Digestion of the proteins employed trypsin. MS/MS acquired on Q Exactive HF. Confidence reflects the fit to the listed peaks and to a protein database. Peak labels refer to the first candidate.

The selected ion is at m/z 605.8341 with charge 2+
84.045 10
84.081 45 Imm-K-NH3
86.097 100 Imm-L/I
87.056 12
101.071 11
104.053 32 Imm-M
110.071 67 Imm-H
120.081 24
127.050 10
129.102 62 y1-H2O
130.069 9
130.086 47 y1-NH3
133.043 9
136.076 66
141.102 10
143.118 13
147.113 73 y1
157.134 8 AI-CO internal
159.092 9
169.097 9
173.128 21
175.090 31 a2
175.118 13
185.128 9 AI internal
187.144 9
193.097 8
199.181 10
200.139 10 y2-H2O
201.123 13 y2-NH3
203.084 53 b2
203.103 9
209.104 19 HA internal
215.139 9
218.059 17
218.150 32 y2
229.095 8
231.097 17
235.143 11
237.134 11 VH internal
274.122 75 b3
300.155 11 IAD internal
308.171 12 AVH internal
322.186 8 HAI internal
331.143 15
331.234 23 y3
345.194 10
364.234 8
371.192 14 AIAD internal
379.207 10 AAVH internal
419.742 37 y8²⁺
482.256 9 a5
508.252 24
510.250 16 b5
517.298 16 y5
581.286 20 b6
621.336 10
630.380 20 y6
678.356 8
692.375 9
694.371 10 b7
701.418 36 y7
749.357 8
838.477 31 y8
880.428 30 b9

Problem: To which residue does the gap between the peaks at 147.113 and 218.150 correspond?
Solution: The gap comes to 71.037. The residue that fits is alanine (A), residue mass 71.037.

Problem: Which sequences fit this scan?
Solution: {"MAAVHAIADLAK": "99%"}

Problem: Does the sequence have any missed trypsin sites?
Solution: No.